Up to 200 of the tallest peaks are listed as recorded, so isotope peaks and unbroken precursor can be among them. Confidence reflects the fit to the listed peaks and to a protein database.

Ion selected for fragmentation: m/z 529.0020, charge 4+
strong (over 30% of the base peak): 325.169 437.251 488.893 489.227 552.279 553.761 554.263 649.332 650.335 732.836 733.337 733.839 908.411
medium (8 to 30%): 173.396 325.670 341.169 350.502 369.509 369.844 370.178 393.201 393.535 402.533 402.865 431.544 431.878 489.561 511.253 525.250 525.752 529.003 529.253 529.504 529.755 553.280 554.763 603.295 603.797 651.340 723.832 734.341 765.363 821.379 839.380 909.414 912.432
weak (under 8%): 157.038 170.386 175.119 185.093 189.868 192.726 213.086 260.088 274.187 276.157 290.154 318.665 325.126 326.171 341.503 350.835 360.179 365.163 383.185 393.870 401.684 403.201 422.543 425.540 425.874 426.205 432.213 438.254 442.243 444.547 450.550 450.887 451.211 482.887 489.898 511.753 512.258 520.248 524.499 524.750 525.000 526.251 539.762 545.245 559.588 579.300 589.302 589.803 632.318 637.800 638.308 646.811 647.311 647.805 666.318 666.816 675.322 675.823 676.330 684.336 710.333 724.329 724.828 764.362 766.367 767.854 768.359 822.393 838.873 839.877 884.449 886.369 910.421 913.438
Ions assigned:
- 175.119: y1
- 185.093: int(DP-CO)
- 213.086: int(DP)
- 260.088: int(SGD)
- 274.187: y2
- 290.154: b5²⁺
- 318.665: b6²⁺
- 325.169: y5²⁺
- 325.670: y5²⁺ isotope
- 326.171: y5²⁺ 2nd isotope
- 350.502: b9³⁺
- 350.835: b9³⁺ isotope
- 369.509: b10³⁺
- 369.844: b10³⁺ isotope
- 370.178: b10³⁺ 2nd isotope
- 383.185: b7²⁺
- 402.533: b11³⁺
- 402.865: b11³⁺ isotope
- 403.201: b11³⁺ 2nd isotope
- 431.544: b12³⁺
- 431.878: b12³⁺ isotope
- 432.213: b12³⁺ 2nd isotope
- 437.251: y3
- 438.254: y3 isotope
- 442.243: b4
- 450.550: b13³⁺
- 450.887: b13³⁺ isotope
- 488.893: b14³⁺
- 489.227: b14³⁺ isotope
- 489.561: b14³⁺ 2nd isotope
- 489.898: b14³⁺ 3rd isotope
- 524.499: parent-H2O⁴⁺
- 524.750: parent-NH3⁴⁺
- 525.000: parent-NH3⁴⁺ isotope
- 525.250: b9²⁺
- 525.752: b9²⁺ isotope
- 526.251: b9²⁺ 2nd isotope
- 529.003: parent⁴⁺
- 529.253: parent⁴⁺ isotope
- 529.504: parent⁴⁺ 2nd isotope
- 529.755: parent⁴⁺ 3rd isotope
- 545.245: b10-NH3²⁺
- 552.279: y4
- 553.280: y4 isotope
- 553.761: b10²⁺
- 554.263: b10²⁺ isotope
- 554.763: b10²⁺ 2nd isotope
- 559.588: b16³⁺
- 579.300: b5
- 603.295: b11²⁺
- 603.797: b11²⁺ isotope
- 637.800: b12-H2O²⁺
- 638.308: b12-H2O²⁺ isotope
- 646.811: b12²⁺
- 649.332: y5
- 650.335: y5 isotope
- 651.340: y5 2nd isotope
- 666.318: b13-H2O²⁺
- 666.816: b13-H2O²⁺ isotope
- 675.322: b13²⁺
- 675.823: b13²⁺ isotope
- 676.330: b13²⁺ 2nd isotope
- 723.832: b14-H2O²⁺
- 724.329: b14-H2O²⁺ isotope
- 724.828: b14-H2O²⁺ 2nd isotope
- 732.836: b14²⁺
- 733.337: b14²⁺ isotope
- 733.839: b14²⁺ 2nd isotope
- 734.341: b14²⁺ 3rd isotope
- 764.362: y6
- 765.363: b7
- 766.367: b7 isotope
- 767.854: y14²⁺
- 768.359: y14²⁺ isotope
- 821.379: y7
- 838.873: b16²⁺
- 839.380: b16²⁺ isotope
- 839.877: b16²⁺ 2nd isotope
- 908.411: y8
- 909.414: y8 isotope
- 910.421: y8 2nd isotope
- 912.432: b8
- 913.438: b8 isotope
Candidate sequences:
* VRGEHGEFHGVSGDPDYVR, confident
Bonds covered: 15 of 18; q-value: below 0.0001; From protein: General stress protein 69 (yhdN3, A0A0D8FR33); Observed mass: 2111.979 Da; Peptide ends: one end was not made by the enzyme

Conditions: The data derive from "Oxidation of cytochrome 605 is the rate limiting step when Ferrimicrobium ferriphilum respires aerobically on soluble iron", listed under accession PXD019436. Taxonomy: Ferrimicrobium acidiphilum DSM 19497. Sample conditions: run type: fraction series; strain: DSM 19497; material: cells; fraction: basic reverse phase fraction 05. For digestion, trypsin was used. Instrument and fragmentation method: Orbitrap Fusion, HCD.